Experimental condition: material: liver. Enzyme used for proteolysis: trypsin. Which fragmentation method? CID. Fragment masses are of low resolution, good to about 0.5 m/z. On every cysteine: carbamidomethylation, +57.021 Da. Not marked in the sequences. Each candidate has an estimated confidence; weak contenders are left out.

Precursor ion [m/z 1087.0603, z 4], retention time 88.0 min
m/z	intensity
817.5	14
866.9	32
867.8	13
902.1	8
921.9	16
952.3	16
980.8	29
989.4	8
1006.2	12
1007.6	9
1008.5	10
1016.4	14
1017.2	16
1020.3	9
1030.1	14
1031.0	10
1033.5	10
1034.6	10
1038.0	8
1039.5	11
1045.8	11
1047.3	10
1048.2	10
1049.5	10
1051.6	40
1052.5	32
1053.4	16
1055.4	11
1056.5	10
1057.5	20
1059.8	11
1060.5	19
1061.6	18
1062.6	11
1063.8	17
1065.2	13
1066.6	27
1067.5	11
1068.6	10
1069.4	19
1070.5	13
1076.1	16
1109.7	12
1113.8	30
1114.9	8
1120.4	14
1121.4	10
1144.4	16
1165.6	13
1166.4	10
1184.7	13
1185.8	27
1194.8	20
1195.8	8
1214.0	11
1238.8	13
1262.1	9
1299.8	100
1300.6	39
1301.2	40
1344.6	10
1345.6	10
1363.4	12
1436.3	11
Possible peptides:
- LALYTACGGVN[Deamidated]PQQCLPITLDVGTENEELLKDPLYIGLR (doubtful, 15%)
- LALYTACGGVNPQQ[Deamidated]CLPITLDVGTENEELLKDPLYIGLR (doubtful, 10%)
- LALYTACGGVNPQ[Deamidated]QCLPITLDVGTENEELLKDPLYIGLR (doubtful, 5%)
- LALYTACGGVNPQQCLPITLDVGTENEELLKDPLYIGLR picked at isotope +1 (doubtful, 5%)
Observed mass: 4344.212 Da
Identified fragments (top candidate):
1194.8: y21++
1299.8: y23++
866.9: y23+++
1436.3: y25++
1030.1: b19++ or y18++
1144.4: y20++ or b21++